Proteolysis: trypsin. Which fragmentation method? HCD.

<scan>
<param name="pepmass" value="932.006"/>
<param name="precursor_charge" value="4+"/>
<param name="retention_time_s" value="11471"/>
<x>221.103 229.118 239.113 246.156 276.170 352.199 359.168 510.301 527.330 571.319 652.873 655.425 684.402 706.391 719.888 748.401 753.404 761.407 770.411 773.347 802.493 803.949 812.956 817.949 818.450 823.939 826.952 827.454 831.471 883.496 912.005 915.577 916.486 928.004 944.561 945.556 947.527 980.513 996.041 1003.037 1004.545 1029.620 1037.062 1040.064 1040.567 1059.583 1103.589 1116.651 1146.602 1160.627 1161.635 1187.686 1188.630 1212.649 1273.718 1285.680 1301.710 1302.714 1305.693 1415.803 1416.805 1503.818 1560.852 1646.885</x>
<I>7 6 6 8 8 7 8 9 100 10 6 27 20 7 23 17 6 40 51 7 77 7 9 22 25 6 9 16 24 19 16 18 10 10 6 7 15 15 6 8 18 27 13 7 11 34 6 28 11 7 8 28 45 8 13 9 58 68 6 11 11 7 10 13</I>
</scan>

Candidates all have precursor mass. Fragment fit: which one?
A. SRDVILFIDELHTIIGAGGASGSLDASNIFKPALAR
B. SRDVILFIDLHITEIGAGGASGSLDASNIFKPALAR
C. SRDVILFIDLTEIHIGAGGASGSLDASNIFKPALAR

The peptide is SRDVILFIDELHTIIGAGGASGSLDASNIFKPALAR (A).

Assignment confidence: 99%
Assigned peaks: y2 (246.156); y5 (527.330); y6 (655.425); y7 (802.493); y8 (915.577); y9 (1029.620); y10 (1116.651); y11 (1187.686); y12 (1302.714); y13 (1415.803); y16 (1646.885); y16^2+ (823.939); y19^2+ (916.486); y21^2+ (980.513); y22^2+ (1037.062); y25^2+ (1212.649); b3 (359.168); b5 (571.319); b6 (684.402); b7 (831.471); b8 (944.561); b9 (1059.583); b10 (1188.630); b11 (1301.710); b12^2+ (719.888); b13^2+ (770.411); b14^2+ (826.952); b15^2+ (883.496); b16^2+ (912.005); b17^2+ (947.527); b19^2+ (1004.545); b20^2+ (1040.064); b34^3+ (1160.627); y5-NH3 (510.301); y12-NH3 (1285.680); b13-H2O^2+ (761.407); b14-H2O^2+ (817.949); b19-NH3^2+ (996.041); b22-NH3^2+ (1103.589); b23-H2O^2+ (1146.602); a11 (1273.718); int(HT-H2O) (221.103); int(ID) (229.118); int(HT) (239.113); int(FK) (276.170); int(LHT) (352.199); b14-H2O^2+ 13C (818.450); b14^2+ 13C (827.454); b20^2+ 13C (1040.567); y13 13C (1416.805)